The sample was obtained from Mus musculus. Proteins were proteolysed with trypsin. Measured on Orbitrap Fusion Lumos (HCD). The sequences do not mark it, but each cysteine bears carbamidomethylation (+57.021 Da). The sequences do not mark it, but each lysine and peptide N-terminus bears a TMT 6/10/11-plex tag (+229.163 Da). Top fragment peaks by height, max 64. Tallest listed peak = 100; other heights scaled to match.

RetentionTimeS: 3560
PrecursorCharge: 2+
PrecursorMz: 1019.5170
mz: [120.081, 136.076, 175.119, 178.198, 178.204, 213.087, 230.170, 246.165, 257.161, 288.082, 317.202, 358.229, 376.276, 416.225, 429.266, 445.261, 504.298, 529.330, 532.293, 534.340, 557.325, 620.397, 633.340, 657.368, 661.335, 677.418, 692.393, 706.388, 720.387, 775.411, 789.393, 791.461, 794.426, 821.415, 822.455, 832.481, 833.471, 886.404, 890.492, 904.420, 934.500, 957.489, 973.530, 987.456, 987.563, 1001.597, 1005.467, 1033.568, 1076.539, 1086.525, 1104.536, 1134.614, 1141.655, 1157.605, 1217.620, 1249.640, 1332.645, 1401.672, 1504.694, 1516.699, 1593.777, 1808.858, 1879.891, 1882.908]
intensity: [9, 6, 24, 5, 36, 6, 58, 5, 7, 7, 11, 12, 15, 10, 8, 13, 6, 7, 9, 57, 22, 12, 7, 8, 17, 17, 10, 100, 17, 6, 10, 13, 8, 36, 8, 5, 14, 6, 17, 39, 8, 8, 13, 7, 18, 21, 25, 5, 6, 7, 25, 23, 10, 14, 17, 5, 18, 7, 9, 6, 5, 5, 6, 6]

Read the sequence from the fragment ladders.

The precursor m/z of 1019.5170 at charge 2+ translates to a neutral mass of 2037.019 Da.

y series | from C-terminus | start H2O + H+ (19.018):
y1 175.119: +156.101 = R
y ion 534.340: +359.221 = a gap, not read here
y ion 706.388: +172.048 = possibly D + G
y ion 821.415: +115.027 = perhaps D
y ion 934.500: +113.085 = L/I
y ion 1033.568: +99.068 = V
y ion 1134.614: +101.046 = T
y ion 1249.640: +115.026 = D
y ion 1593.777: +344.137 = a gap, not read here
From: last y ion; to: whole peptide (MH+); difference: 444.25 = possibly N + T, or Q + S, after taking off the terminal +229.16

b series from the N-terminal end, starting value H+ (1.007):
b1 317.202: +316.195 = S with the terminal +229.16
b2 445.261: +128.059 = Q
b3 532.293: +87.032 = S
b4 661.335: +129.042 = E
b5 789.393: +128.058 = Q
b6 904.420: +115.027 = D
b7 1005.467: +101.047 = T
b8 1104.536: +99.069 = V
b9 1217.620: +113.084 = L/I
b10 1332.645: +115.025 = perhaps D
b12 1504.694: +172.049 = possibly D + G

That gives SQSEQDTVL{115.025}{172.049}{359.221}R; these steps do not settle the rest. L is written for L/I.

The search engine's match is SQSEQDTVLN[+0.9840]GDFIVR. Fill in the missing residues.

115.025 Da is N[+0.9840], whose residues add up to 115.027.
172.049 Da is GD, whose residues add up to 172.048.
359.221 Da is FIV, whose residues add up to 359.221.
Calculated mass 2037.022 Da; observed 2037.019 Da.

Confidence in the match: 99%
Explained peaks: immonium F (120.08), y1 (175.12), intact tag (230.17), y2-NH3 (257.16), N[+0.9840]GD internal (288.08), b1 (317.20), b2 (445.26), a3 (504.30), b3 (532.29), y4 (534.34), a4 (633.34), b4 (661.34), y6 (706.39), b5 (789.39), y7 (821.42), b6-H2O (886.40), b6 (904.42), y8 (934.50), b7-H2O (987.46), b7 (1005.47), y9 (1033.57), a8 (1076.54), b8-H2O (1086.53), b8 (1104.54), y10 (1134.61), b9 (1217.62), y11 (1249.64), b10 (1332.65), b12 (1504.69), y14 (1593.78)